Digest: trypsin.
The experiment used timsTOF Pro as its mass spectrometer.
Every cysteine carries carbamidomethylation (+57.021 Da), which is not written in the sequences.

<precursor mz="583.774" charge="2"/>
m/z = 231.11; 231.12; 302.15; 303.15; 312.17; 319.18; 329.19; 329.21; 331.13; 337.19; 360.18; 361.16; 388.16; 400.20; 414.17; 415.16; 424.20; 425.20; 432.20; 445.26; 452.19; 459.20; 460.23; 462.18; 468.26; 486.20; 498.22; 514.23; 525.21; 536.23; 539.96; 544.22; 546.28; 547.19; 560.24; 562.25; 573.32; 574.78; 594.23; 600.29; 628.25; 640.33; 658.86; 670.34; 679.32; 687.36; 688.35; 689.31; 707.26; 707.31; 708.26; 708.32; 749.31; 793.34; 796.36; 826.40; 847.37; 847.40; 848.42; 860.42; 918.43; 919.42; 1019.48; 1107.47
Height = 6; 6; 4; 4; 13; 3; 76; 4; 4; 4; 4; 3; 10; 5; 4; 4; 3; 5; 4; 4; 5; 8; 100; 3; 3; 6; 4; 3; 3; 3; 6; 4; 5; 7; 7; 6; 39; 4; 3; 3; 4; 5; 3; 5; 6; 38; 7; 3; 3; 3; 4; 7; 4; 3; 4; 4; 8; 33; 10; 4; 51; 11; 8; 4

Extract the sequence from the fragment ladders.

Precursor m/z = 583.774, charge = 2+, neutral mass = 1165.533 Da.

From the C-terminus, the y series, with water plus one proton (19.018) as its origin:
y ion 329.19: +310.17 = an open gap
y ion 460.23: +131.04 = M
y ion 573.32: +113.09 = L/I
y ion 687.36: +114.04 = N
y ion 847.40: +160.04 = C(+57.02)
y ion 918.43: +71.03 = A
y ion 1019.48: +101.05 = T
From the last y ion up to MH+: 147.06 = F

b ions, from the N-terminus, starting at a proton (1.007):
b ion 594.23: +593.22 = an open gap
b ion 707.31: +113.08 = L/I

Partial sequence: FTACNLM(310.17 Da). L is written for L/I.

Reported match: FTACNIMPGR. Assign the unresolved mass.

310.17: PGR, 310.175 by calculation
The peptide's calculated mass is 1165.537 Da.

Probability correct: 99%
Fragment ions:
b2-H2O: 231.11
b3-H2O: 302.15
y3-NH3: 312.17
y3: 329.19
y7++: 424.20
ACNI internal: 459.20
y4: 460.23
b4-H2O: 462.18
y5: 573.32
parent-H2O++: 574.78
b5: 594.23
y6-NH3: 670.34
y6: 687.36
b6-H2O: 689.31
b6: 707.31
y7: 847.40
y8: 918.43
y9: 1019.48